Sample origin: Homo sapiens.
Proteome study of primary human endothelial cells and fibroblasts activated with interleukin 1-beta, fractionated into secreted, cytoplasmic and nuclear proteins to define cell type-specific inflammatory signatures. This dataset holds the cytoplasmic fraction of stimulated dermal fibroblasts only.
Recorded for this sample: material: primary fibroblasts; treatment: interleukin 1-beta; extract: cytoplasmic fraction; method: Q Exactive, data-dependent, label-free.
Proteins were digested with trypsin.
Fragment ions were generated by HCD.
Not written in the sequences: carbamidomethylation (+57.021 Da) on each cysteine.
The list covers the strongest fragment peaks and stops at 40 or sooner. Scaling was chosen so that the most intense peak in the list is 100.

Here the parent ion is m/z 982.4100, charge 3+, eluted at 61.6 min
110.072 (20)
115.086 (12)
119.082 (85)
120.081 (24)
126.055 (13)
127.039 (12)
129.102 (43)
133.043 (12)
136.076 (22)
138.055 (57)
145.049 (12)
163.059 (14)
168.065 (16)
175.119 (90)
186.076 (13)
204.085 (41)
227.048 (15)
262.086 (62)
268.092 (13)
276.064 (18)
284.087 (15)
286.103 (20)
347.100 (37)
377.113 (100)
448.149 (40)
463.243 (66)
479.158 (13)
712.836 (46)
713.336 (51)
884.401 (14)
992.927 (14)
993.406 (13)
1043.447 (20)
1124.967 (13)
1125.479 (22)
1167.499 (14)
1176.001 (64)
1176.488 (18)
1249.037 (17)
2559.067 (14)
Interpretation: TCDAFTYTGCGGNDNNFVSREDCKR selected as M+1
Estimated confidence: probable, 90%
Chemical formula: C118H178N38O45S3
Share of listed intensity explained: 54%
Cleavages seen: 10 of 24
Source protein: Tissue factor pathway inhibitor 2 (TFPI2, P48307)
Location: 182-206
Organism: Homo sapiens
Observed mass: 2944.208 Da (M+1 peak)
Matched peaks:
ion	m/z
immonium F	120.081
immonium C(cam)	133.043
immonium Y	136.076
y1	175.119
b2	262.086
int. CD	276.064
int. CDA	347.100
b3	377.113
b4	448.149
y3	463.243
y11²⁺	712.836
y11²⁺+i	713.336
y15²⁺	884.401
y17²⁺	992.927
y18²⁺	1043.447
y19²⁺	1124.967
y21²⁺	1249.037